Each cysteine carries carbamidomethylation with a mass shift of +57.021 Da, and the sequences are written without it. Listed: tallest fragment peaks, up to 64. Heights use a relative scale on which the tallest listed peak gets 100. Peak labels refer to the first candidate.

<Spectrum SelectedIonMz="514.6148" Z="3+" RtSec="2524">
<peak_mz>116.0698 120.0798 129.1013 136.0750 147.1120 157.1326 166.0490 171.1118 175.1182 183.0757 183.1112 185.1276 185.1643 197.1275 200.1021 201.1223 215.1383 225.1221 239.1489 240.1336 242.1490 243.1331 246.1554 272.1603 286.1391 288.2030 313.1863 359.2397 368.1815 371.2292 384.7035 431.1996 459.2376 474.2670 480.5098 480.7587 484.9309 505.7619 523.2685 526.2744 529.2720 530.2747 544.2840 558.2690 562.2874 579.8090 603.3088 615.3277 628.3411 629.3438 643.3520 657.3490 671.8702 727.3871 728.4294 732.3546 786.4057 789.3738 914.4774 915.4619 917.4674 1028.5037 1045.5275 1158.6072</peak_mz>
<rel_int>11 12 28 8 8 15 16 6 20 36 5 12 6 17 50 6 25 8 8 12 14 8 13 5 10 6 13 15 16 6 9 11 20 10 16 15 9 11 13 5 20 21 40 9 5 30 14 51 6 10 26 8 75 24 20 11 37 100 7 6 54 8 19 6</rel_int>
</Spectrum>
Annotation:
175.1182  y1 +R
246.1554  y2 +A
359.2397  y3 +L
474.2670  y4 +D
603.3088  y5 +E
732.3546  y6 +E
789.3738  y7 +G
917.4674  y8 +K
459.2376  y8^2
1045.5275  y9 +Q
523.2685  y9^2
1158.6072  y10 +L
579.8090  y10^2
615.3277  y11^2 +A
671.8702  y12^2 +L
200.1021  b2 +AQ
313.1863  b3 +L
1028.5037  y9-NH3
727.3871  y13-NH3^2
183.0757  b2-NH3
526.2744  b10-NH3^2
157.1326  internal LA-CO
185.1276  internal LA
242.1490  internal QL
Candidates, best first:
1. AQLALQKGEEDLAR | almost certain
Modifications: none
Formula: C65H112N20O23
Monoisotopic mass: 1540.8209 Da
Mass error: +1.1 ppm
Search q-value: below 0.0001
Observed mass: 1540.823 Da

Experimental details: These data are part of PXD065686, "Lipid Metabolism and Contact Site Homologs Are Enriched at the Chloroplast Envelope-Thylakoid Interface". The sample analysed here came from Lathyrus oleraceus. Experimental condition: material: chloroplast membrane fraction; extract: sucrose gradient membrane fraction, in-gel tryptic digest. Protein cleavage by trypsin. For these measurements the instrument was Orbitrap Eclipse.